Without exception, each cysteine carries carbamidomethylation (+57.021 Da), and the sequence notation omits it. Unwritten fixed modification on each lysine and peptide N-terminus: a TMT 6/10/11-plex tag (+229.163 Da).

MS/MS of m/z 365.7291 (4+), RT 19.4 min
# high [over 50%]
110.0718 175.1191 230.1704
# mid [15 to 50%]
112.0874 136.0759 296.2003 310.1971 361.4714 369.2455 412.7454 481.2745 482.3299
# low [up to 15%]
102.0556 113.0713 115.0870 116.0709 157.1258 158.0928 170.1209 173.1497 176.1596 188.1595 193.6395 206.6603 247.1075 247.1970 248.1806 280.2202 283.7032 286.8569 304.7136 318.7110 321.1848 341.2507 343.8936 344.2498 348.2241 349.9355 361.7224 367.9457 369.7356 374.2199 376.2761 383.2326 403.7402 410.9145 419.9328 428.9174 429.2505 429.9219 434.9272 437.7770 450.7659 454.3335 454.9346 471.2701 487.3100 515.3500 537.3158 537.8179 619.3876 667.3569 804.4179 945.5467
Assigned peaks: y1 175.1191, y3^2 348.2241, y4^2 412.7454, y5^2 481.2745, y5^3 321.1848, y6^2 537.8179, b1^2 193.6395, b3^2 318.7110, b4^2 383.2326, y1-NH3 158.0928, y2-NH3 515.3500, y4-H2O^2 403.7402, b2-NH3 482.3299, b3-NH3 619.3876, b3-NH3^2 310.1971, prec-NH3^4 361.4714, E immonium 102.0556, H immonium 110.0718, R-NH3 immonium 112.0874, Y immonium 136.0759, whole tag 230.1704, prec-NH3^4 13C 361.7224
ID: RIHEYKR
How sure: high
Mods: only the fixed ones
Elemental formula: C60[13C]8H112N18[15N]2O15
Monoisotopic mass: 1458.8825 Da
Precursor mass error: +3.3 ppm
Backbone bonds with an ion: 5 of 6
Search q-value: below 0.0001
Order not shown by the fragments: Y5-K6

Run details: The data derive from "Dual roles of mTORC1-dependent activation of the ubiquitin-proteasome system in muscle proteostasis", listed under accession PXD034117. The biological source of the sample is Mus musculus. The sample: material: skeletal muscle. enzyme=trypsin. The measurements were made on Q Exactive HF.